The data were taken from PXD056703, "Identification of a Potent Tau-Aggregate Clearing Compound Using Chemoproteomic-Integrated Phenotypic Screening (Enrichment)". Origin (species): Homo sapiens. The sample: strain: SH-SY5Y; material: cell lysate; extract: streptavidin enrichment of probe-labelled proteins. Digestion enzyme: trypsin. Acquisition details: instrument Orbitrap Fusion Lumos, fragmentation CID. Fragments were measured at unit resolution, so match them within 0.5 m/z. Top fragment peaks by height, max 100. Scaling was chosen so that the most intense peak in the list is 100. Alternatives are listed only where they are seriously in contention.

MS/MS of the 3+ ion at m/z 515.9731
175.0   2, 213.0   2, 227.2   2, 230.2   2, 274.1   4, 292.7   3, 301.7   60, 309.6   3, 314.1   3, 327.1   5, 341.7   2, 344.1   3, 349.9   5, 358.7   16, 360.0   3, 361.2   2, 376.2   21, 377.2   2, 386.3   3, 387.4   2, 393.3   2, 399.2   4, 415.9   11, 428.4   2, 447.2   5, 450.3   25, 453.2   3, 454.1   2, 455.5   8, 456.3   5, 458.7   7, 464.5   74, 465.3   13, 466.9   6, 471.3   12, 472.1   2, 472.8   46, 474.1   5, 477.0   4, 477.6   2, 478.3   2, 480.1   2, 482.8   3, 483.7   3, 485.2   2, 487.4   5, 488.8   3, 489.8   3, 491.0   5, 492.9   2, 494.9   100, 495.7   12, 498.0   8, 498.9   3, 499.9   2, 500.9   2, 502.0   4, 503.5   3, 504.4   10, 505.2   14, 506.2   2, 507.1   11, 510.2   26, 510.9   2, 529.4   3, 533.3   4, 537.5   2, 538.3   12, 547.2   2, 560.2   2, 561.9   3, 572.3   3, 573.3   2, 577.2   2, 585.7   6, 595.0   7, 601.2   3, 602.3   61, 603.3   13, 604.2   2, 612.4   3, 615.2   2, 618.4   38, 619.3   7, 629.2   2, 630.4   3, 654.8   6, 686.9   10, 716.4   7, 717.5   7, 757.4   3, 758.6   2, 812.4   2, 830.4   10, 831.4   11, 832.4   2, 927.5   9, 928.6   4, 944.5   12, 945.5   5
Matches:
1) IK[TMT6plex]FPDNPEK[TMT6plex] - 99%
Share of listed intensity explained: 53%; Backbone bonds with an ion: 7 of 8; Protein: Beta-catenin-like protein 1 (CTNNBL1, Q8WYA6)
Matched peaks: y1 +K[TMT6plex] = 376.2; y2 +E = 505.2; y3 +P = 602.3; y3++ = 301.7; y4 +N = 716.4; y5 +D = 831.4; y6++ +P = 464.5; y7++ +F = 538.3; b2 +IK[TMT6plex] = 471.3; b3 +F = 618.4; b5 +PD = 830.4; b5++ = 415.9; b6 +N = 944.5; b6++ = 472.8; b6-NH3 = 927.5; y4++ or b4++ = 358.7; parent-H2O+++ = 510.2; y1 13C = 377.2; y2 13C = 506.2; y3 13C = 603.3; b3 13C = 619.3; y5 13C = 832.4; b6 13C = 945.5